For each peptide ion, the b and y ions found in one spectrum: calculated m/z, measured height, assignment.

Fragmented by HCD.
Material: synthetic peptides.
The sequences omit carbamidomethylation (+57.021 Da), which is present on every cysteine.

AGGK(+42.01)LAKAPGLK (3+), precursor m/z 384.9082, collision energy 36
129.066 110 b2+
147.113 240 y1+
207.639 20 y4++
260.197 100 y2+
317.218 120 y3+
356.193 70 b4+
399.266 10 y8++
414.271 999 y4+
469.277 70 b5+
484.319 30 y9++
485.308 260 y5+
512.829 20 y10++
541.340 30 y11++
613.403 100 y6+
668.409 80 b7+
684.440 260 y7+
797.524 160 y8+

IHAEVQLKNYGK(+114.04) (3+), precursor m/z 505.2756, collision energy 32
226.119 20 b4++
251.150 999 b2+
261.156 390 y1+
318.177 130 y2+
322.187 200 b3+
339.682 30 b6++
451.230 230 b4+
460.272 30 b8++
481.241 170 y3+
517.293 80 b9++
532.298 30 y8++
550.298 320 b5+
598.825 30 b10++
627.336 120 b11++
632.338 40 y10++
678.357 340 b6+
723.378 110 y5+
791.441 200 b7+
836.462 90 y6+
919.536 50 b8+
964.521 40 y7+
1063.589 30 y8+

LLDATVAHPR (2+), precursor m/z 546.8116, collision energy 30
175.119 80 y1+
227.175 240 b2+
272.172 240 y2+
340.696 40 y6++
342.202 240 b3+
376.214 70 y7++
409.231 190 y3+
413.239 40 b4+
433.728 150 y8++
480.268 320 y4+
490.270 180 y9++
514.287 40 b5+
579.336 290 y5+
680.384 330 y6+
684.393 20 b7+
751.421 260 y7+
821.452 20 b8+
866.448 999 y8+
979.532 90 y9+

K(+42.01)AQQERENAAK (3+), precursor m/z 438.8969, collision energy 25
147.113 170 y1+
242.150 170 b2+
289.187 30 y3+
344.690 60 y6++
456.730 30 b7++
473.241 220 y8++
513.752 100 b8++
537.270 929 y9++
549.270 230 b9++
572.789 999 y10++
584.789 50 b10++

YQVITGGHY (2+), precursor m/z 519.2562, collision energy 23
182.081 20 y1+
292.129 879 b2+
319.140 30 y2+
376.162 20 y3+
391.198 300 b3+
428.719 80 b8++
433.183 100 y4+
437.725 60 y8++
504.282 50 b4+
534.231 300 y5+
605.329 20 b5+
647.315 509 y6+
746.383 999 y7+
874.442 30 y8+

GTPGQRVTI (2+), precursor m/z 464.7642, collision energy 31
132.102 40 y1+
159.076 80 b2+
233.150 60 y2+
385.730 999 y7++
488.319 30 y4+
616.378 100 y5+
673.399 470 y6+
770.452 450 y7+

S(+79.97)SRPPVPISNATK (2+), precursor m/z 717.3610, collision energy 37
147.113 999 y1+
248.160 699 y2+
319.198 230 y3+
401.186 120 b7++
433.241 150 y4+
512.295 80 y10++
520.273 260 y5+
730.409 619 y7+
926.531 90 y9+
1023.583 779 y10+

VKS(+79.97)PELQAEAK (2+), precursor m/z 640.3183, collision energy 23
147.113 90 y1+
218.150 350 y2+
228.171 859 b2+
347.193 70 y3+
395.169 350 b3+
418.230 180 y4+
546.288 90 y5+
590.784 480 y10++
621.264 90 b5+
659.372 110 y6+
734.348 80 b6+
862.407 80 b7+
885.468 999 y8+
1052.466 749 y9+
1062.487 310 b9+
1133.524 160 b10+

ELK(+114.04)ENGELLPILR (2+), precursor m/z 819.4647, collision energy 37
175.119 350 y1+
288.203 110 y2+
401.287 70 y3+
485.272 280 b3+
498.340 999 y4+
611.424 350 y5+
724.508 320 y6+
853.551 130 y7+
910.572 509 y8+
1024.615 889 y9+
1153.658 799 y10+
1395.795 120 y11+

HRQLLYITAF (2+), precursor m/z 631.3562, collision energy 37
166.086 480 y1+
237.123 210 y2+
294.167 80 b2+
324.701 529 b5++
338.171 20 y3+
406.232 619 b6++
422.226 40 b3+
462.774 80 b7++
513.298 40 b8++
535.310 200 b4+
548.817 10 b9++
648.394 759 b5+
811.457 999 b6+
924.541 180 b7+
1025.589 50 b8+
1096.626 10 b9+

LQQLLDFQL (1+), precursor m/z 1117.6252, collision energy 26
242.150 390 b2+
260.160 100 y2+
370.208 769 b3+
407.229 90 y3+
483.293 999 b4+
596.377 519 b5+
635.340 170 y5+
711.404 549 b6+
748.424 170 y6+
858.472 839 b7+
876.483 260 y7+
986.531 579 b8+